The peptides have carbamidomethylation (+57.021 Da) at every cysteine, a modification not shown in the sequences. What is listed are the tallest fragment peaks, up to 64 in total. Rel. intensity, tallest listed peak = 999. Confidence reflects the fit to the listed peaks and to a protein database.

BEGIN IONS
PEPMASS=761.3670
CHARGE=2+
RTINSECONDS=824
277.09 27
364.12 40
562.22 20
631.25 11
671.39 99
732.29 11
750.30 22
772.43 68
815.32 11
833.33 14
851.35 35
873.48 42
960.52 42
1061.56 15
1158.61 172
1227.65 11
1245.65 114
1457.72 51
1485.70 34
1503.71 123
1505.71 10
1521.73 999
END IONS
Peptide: M[+15.9949]ESPTSTTPLNATR - 99%
Chemical formula: C61H104N18O25S
Precursor error: +3.5 ppm
Matched intensity: 88%
Bond coverage: 7 of 13
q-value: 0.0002
Labelled peaks: 671.39 = y6, 772.43 = y7, 873.48 = y8, 960.52 = y9, 1061.56 = y10, 1158.61 = y11, 1245.65 = y12, 277.09 = b2, 364.12 = b3, 562.22 = b5, 750.30 = b7, 851.35 = b8, 1227.65 = y12-H2O, 631.25 = b6-H2O, 732.29 = b7-H2O, 833.33 = b8-H2O, 1521.73 = precursor

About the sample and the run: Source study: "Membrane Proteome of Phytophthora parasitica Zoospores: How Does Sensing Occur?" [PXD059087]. The sample was sourced from Phytophthora nicotianae. enzyme=trypsin. Instrument | timsTOF Pro.